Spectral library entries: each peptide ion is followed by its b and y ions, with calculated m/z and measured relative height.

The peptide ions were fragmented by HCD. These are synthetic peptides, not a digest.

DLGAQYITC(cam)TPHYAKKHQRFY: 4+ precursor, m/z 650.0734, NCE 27
182.081 ... 14 = y1
229.118 ... 44 = b2
286.140 ... 64 = b3
357.177 ... 23 = b4
375.688 ... 5 = y5 2+
439.735 ... 3 = y6 2+
485.235 ... 9 = b5
492.262 ... 5 = y11 3+
525.944 ... 2 = y12 3+
539.301 ... 3 = y8 2+
579.288 ... 12 = y13 3+
612.970 ... 50 = y14 3+
613.309 ... 53 = y4
620.833 ... 6 = y9 2+
648.299 ... 5 = b6
650.665 ... 50 = y15 3+
689.362 ... 2 = y10 2+
705.019 ... 40 = y16 3+
737.889 ... 34 = y11 2+
747.706 ... 12 = y17 3+
750.368 ... 9 = y5
761.383 ... 2 = b7
771.385 ... 4 = y18 3+
788.413 ... 18 = y12 2+
790.392 ... 24 = y19 3+
860.412 ... 2 = b15 2+
868.428 ... 30 = y13 2+
878.463 ... 3 = y6
918.952 ... 100 = y14 2+
924.459 ... 2 = b16 2+
975.494 ... 38 = y15 2+
1057.025 ... 22 = y16 2+

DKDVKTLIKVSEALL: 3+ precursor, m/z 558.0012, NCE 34
132.102 ... 100 = y1
244.129 ... 13 = b2
245.186 ... 27 = y2
344.187 ... 2 = b6 2+
359.156 ... 26 = b3
400.729 ... 2 = b7 2+
457.271 ... 1 = b8 2+
458.225 ... 25 = b4
521.319 ... 7 = b9 2+
570.853 ... 8 = b10 2+
586.320 ... 10 = b5
614.369 ... 6 = b11 2+
678.890 ... 12 = b12 2+
687.367 ... 6 = b6
714.409 ... 45 = b13 2+
759.461 ... 2 = y7
770.951 ... 11 = b14 2+
800.451 ... 11 = b7
872.545 ... 2 = y8
913.535 ... 24 = b8
1041.630 ... 5 = b9
1140.699 ... 4 = b10

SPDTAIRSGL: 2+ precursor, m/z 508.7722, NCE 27
132.102 ... 11 = y1
185.092 ... 32 = b2
189.123 ... 2 = y2
276.155 ... 3 = y3
300.119 ... 28 = b3
371.198 ... 3 = b7 2+
401.167 ... 14 = b4
432.257 ... 21 = y4
443.225 ... 6 = b9 2+
465.256 ... 100 = y9 2+
472.204 ... 10 = b5
545.341 ... 45 = y5
585.288 ... 3 = b6
616.378 ... 57 = y6
717.425 ... 84 = y7
741.389 ... 4 = b7
828.421 ... 3 = b8
832.452 ... 99 = y8
885.442 ... 10 = b9
929.505 ... 7 = y9